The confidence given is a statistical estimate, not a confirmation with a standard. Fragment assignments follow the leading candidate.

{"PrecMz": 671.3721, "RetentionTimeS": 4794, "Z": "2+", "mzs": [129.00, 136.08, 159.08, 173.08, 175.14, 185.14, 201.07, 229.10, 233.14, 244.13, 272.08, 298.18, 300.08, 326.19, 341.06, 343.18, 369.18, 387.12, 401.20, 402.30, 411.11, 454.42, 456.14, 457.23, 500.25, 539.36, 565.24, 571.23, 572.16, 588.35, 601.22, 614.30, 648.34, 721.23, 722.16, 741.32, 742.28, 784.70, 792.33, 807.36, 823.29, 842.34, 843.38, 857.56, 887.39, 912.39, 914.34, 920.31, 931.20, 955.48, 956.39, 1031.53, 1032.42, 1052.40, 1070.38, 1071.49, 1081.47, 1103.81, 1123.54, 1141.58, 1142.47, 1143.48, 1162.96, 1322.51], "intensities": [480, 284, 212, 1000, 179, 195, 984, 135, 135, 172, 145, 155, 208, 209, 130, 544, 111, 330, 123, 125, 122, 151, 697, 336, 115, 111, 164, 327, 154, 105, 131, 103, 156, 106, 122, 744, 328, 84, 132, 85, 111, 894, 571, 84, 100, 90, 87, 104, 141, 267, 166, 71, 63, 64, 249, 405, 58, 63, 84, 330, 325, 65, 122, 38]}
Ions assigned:
175.14	y1 +R
343.18	y3 +PA
456.14	y4 +I
571.23	y5 +D
741.32	y7 +AV
842.34	y8 +T
955.48	y9 +L
1070.38	y10 +D
1141.58	y11 +A
201.07	b2 +SL
272.08	b3 +A
387.12	b4 +D
500.25	b5 +L
601.22	b6 +T
229.10	y2-17
326.19	y3-17
1052.40	y10-18
1123.54	y11-18
369.18	b4-18
173.08	a2
244.13	a3
572.16	y5 iso1
742.28	y7 iso1
843.38	y8 iso1
956.39	y9 iso1
ID: SLADLTAVDIPAR (prob. 99%)
Modified residues: none
Monoisotopic mass: 1340.7300 Da
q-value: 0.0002
Observed mass: 1340.730 Da
Order not fixed by the main ion series: S1-L2, A7-V8, P11-A12

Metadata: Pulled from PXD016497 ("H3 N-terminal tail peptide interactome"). The sample was taken from Xenopus laevis. Conditions of this sample: material: egg extract; extract: biotinylated H3.3 N-terminal tail peptide pull-down, streptavidin beads. Proteolysis: trypsin. Instrument: Orbitrap Fusion; fragmentation: HCD. Low-resolution MS/MS; allow 0.5 m/z on fragment masses.